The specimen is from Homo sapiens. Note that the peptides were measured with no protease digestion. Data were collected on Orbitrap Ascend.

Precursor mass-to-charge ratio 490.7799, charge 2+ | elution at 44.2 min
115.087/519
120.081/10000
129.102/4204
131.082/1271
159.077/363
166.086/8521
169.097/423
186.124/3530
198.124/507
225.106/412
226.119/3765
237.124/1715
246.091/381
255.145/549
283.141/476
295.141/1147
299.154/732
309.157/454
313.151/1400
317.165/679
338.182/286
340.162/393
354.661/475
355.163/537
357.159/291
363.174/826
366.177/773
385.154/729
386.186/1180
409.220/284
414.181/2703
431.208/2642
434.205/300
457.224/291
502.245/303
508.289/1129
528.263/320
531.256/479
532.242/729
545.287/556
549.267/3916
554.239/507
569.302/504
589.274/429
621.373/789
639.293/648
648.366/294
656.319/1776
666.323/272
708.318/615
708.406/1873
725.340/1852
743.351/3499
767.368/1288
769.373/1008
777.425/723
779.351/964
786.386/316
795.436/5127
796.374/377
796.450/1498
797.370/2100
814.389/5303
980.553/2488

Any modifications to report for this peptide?
The answer is no.

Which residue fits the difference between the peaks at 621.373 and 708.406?
The observed gap, 87.033, agrees with the residue mass of serine (S), 87.032.

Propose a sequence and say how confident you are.
GKSSIVSRF (99%)

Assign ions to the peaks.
[(120.08, "immonium F"), (166.09, "y1"), (169.10, "b2-NH3"), (186.12, "b2"), (255.15, "b3-H2O"), (409.22, "y3"), (508.29, "y4"), (621.37, "y5"), (708.41, "y6"), (777.43, "y7-H2O"), (795.44, "y7"), (980.55, "parent")]
Probably co-isolated: GKMNPQSAF (2+), giving y2 237.12, b3 317.17, b4 431.21, b5 528.26, y5 549.27, b6 656.32, b7 743.35, b8 814.39